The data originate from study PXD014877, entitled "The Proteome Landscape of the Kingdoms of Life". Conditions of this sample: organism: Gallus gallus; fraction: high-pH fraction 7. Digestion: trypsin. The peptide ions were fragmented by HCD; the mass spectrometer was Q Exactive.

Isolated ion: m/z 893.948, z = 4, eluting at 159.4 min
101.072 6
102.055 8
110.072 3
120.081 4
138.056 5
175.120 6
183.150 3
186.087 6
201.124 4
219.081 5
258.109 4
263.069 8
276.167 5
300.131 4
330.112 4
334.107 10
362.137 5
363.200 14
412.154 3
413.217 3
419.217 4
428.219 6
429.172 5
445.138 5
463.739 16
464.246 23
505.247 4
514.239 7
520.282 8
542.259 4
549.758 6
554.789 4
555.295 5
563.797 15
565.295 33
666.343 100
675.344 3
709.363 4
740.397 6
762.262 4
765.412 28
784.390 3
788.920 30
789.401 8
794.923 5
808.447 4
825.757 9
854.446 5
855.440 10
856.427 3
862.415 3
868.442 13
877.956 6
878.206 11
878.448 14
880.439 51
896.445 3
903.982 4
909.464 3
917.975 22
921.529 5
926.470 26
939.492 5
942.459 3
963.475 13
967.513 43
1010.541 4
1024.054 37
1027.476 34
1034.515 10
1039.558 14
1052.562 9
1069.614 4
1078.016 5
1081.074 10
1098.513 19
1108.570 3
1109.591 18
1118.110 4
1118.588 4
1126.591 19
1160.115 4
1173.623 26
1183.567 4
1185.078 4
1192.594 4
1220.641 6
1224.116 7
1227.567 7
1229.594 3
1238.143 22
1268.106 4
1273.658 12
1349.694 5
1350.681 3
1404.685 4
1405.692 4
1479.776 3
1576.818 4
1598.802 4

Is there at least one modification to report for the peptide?
Affirmative: oxidation on M26.

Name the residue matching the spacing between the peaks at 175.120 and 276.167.
That is a gap of 101.047, so it matches threonine (T) (residue mass 101.048).

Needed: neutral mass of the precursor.
Multiplying (m/z − 1.00728) by 4 gives a neutral mass of 3571.763 Da.

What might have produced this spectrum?
1. TERPVNSAALSPIFDHVVLGGGQEAM(ox)DVTTTSTR - secure

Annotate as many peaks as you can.
imm. Q 101.072, imm. E 102.055, imm. H 110.072, imm. F 120.081, y1+ 175.120, internal-GQ 186.087, internal-LS 201.124, internal-AM(ox) 219.081, internal-QE 258.109, internal-M(ox)D 263.069, y2+ 276.167, internal-GGGQ 300.131, internal-AM(ox)D 334.107, internal-M(ox)DV 362.137, y3+ 363.200, b8-H2O++ 419.217, b8++ 428.219, b9++ 463.739, y4+ 464.246, y9++ 514.239, b10++ 520.282, y10++ 549.758, b11-H2O++ 554.789, b11-H2O++ M+1 555.295, b11++ 563.797, y5+ 565.295, y6+ 666.343, internal-PIFDHV 709.363, y7+ 765.412, b7+ 784.390, b24+++ 825.757, b8+ 855.440, b16++ 868.442, y8+ 880.439, b17-NH3++ 909.464, b17++ 917.975, b9+ 926.470, y9-CH4SO+ 963.475, b18++ 967.513, b19++ 1024.054, y9+ 1027.476, y10-CH4SO+ 1034.515, b10+ 1039.558, b20++ 1052.562, b21++ 1081.074, y10+ 1098.513, b11-H2O+ 1108.570, b22++ 1109.591, b11+ 1126.591, b23++ 1173.623, y11+ 1227.567, b24++ 1238.143, b25++ 1273.658, y26-H2O++ 1350.681, b27++ 1404.685, b15+ 1598.802